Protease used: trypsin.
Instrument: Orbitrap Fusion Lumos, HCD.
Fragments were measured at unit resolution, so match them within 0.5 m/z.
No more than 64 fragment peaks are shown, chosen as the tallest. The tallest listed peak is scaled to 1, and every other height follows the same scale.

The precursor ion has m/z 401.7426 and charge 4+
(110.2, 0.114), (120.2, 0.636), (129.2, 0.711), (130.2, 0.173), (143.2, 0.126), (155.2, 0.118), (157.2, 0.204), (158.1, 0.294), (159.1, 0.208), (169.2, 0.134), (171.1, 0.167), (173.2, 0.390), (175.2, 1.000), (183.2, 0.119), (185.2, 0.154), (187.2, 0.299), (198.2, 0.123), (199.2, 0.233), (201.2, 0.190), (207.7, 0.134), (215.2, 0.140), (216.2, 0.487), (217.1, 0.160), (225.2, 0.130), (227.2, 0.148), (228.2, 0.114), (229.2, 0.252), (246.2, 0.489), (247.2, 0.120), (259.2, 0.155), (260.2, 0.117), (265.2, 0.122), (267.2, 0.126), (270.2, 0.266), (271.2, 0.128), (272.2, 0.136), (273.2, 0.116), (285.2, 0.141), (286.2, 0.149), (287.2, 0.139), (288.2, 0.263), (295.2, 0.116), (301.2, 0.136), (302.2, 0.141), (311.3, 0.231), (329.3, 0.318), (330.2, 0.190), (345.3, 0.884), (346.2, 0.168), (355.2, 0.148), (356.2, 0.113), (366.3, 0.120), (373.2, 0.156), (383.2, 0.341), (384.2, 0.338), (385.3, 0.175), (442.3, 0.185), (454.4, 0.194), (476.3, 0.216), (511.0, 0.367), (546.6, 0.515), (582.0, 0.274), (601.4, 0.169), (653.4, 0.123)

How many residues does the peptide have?
It has 14 residues.

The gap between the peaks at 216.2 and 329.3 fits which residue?
It works out to 113.1, which fits leucine or isoleucine (L/I) (residue mass 113.1).

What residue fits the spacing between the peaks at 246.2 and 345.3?
The spacing of 99.1 matches valine (V), whose residue mass is 99.1.

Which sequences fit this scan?
SKILAAIRQFMVAR, 99%

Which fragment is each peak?
120.2 [F immonium], 157.2 [y(1)-H2O], 158.1 [y(1)-NH3], 173.2 [y(3)^2], 175.2 [y(1)], 198.2 [b(2)-H2O], 216.2 [b(2)], 229.2 [y(2)-NH3], 246.2 [y(2)], 301.2 [a(3)], 311.3 [b(3)-H2O], 329.3 [b(3)], 345.3 [y(3)], 442.3 [b(4)], 454.4 [y(7)^2], 476.3 [y(4)], 511.0 [y(8)^2], 546.6 [y(9)^2], 582.0 [y(10)^2]

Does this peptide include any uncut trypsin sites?
The peptide has 2, after K2 and R8.

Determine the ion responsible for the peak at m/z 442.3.
At m/z 442.3: b(4), corresponding to the first 4 residues (SKIL), charge 1+.

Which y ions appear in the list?
y1, y2, y3, y4, y7, y8, y9 and y10.